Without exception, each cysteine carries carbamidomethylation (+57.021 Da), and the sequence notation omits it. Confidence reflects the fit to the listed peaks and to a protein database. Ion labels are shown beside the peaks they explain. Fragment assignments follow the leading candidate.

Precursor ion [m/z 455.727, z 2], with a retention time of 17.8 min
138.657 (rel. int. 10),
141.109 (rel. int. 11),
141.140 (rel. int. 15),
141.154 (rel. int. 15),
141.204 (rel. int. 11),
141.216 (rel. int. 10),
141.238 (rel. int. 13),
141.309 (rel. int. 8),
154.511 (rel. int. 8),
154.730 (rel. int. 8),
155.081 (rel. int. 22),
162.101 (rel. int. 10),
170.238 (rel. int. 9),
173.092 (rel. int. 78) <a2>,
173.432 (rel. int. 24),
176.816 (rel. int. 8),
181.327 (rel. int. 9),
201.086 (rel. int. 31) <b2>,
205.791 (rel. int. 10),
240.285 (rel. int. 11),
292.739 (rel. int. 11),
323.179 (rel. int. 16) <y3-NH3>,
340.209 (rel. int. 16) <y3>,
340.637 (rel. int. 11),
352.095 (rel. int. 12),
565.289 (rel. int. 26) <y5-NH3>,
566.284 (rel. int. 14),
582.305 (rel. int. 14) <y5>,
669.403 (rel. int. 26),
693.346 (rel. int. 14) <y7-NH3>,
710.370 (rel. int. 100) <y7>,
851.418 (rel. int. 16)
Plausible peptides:
- AEGAQNQGK[Label:13C(6)15N(2)]: 45%
Precursor neutral mass: 909.439 Da

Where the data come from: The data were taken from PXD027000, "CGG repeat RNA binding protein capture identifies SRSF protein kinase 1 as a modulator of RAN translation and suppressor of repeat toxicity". Source species: Homo sapiens. Conditions of this sample: strain: HEK293T; material: cells; extract: FLAG pull-down of PP7-tagged RNA. The proteins underwent trypsin digestion. Instrument and fragmentation method: Orbitrap Fusion, HCD.